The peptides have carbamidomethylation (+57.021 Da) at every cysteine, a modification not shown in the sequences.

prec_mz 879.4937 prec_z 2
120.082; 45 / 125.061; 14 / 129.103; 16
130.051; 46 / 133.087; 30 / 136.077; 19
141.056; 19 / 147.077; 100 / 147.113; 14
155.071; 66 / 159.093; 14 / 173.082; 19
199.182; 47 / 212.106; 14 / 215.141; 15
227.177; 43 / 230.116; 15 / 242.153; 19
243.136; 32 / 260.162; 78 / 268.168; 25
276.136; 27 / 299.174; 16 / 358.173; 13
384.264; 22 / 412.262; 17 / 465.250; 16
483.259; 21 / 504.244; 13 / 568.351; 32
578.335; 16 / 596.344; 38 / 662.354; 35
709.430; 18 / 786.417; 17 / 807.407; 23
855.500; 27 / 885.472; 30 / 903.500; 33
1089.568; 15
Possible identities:
- VSVFQTQLPSLGAGLLQ (90%)
PTMs: none
Molecular formula: C80H132N20O24
Precursor mass error: +0.3 ppm
Share of listed intensity explained: 57%
Backbone bonds with an ion: 4 of 16
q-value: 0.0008
Protein's organism: Homo sapiens
Specificity: one end was not made by the enzyme
Order not fixed by the main ion series: V1-T6, Q7-L8, P9-L15
Peak labels: imm. F (120.082), y1-NH3 (130.051), y1 (147.077), LL-CO internal (199.182), QT-H2O internal (212.106), LL internal (227.177), QT internal (230.116), y2-H2O (242.153), y2-NH3 (243.136), y2 (260.162), b3-H2O (268.168), FQ internal (276.136), LGAG internal (299.174), QTQ internal (358.173), PSLGAG internal (483.259), b6 (662.354), y9 (855.500), b8 (903.500)

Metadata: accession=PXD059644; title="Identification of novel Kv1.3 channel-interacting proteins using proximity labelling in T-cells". The analysed material came from Homo sapiens. Conditions of this sample: strain: Jurkat clone E6-1; material: cells; medium: RPMI-1640 with 10% FBS. The enzyme used for digestion was trypsin. Which instrument? Q Exactive. Processing: isotope clusters collapsed and converted to charge 1; other peaks left as measured.